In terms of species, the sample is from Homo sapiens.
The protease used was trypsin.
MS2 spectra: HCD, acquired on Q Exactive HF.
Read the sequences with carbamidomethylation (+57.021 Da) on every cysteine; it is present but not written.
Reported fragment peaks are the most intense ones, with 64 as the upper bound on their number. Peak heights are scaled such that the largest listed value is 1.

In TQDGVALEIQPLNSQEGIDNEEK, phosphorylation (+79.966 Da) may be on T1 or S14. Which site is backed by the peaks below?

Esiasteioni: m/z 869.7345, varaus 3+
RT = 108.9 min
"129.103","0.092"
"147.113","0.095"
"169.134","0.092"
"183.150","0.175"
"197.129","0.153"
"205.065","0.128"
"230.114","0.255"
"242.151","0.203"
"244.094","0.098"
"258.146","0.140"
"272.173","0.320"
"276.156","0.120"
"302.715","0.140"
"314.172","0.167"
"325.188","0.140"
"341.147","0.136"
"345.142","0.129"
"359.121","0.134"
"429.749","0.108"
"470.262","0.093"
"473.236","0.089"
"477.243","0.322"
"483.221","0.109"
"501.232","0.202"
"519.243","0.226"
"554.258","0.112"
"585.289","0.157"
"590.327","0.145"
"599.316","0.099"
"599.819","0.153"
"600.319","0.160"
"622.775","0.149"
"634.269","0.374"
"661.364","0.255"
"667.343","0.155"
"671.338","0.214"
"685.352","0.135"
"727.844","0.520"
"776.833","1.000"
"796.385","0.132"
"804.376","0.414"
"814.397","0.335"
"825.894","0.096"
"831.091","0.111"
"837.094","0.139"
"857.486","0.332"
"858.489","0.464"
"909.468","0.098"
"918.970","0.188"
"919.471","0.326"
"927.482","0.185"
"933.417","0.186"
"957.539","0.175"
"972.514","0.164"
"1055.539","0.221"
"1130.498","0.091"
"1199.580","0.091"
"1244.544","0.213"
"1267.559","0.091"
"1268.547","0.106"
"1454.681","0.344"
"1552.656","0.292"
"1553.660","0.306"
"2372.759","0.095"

The site is S14: TQDGVALEIQPLNS[Phospho]QEGIDNEEK. y13 2+ at 776.833, b8 at 814.397 and y13 at 1552.656: consistent with S14, not with T1.

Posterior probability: 0.99
Annotated peaks: {"147.11": "y1", "276.16": "y2", "519.24": "y4", "634.27": "y5", "804.38": "y7", "933.42": "y8", "1552.66": "y13", "776.83": "y13 2+", "230.11": "b2", "345.14": "b3", "501.23": "b5", "685.35": "b7", "814.40": "b8", "927.48": "b9", "1055.54": "b10", "129.10": "y1-H2O", "258.15": "y2-H2O", "1130.50": "y10-H3PO4", "1244.54": "y11-H3PO4", "622.78": "y11-H3PO4 2+", "1454.68": "y13-H3PO4", "727.84": "y13-H3PO4 2+", "483.22": "b5-H2O", "554.26": "b6-H2O", "667.34": "b7-H2O", "796.39": "b8-H2O", "909.47": "b9-H2O", "473.24": "a5", "242.15": "IQ internal", "244.09": "QD internal", "314.17": "ALE internal", "325.19": "PLN internal", "359.12": "DNE internal", "1553.66": "y13 13C"}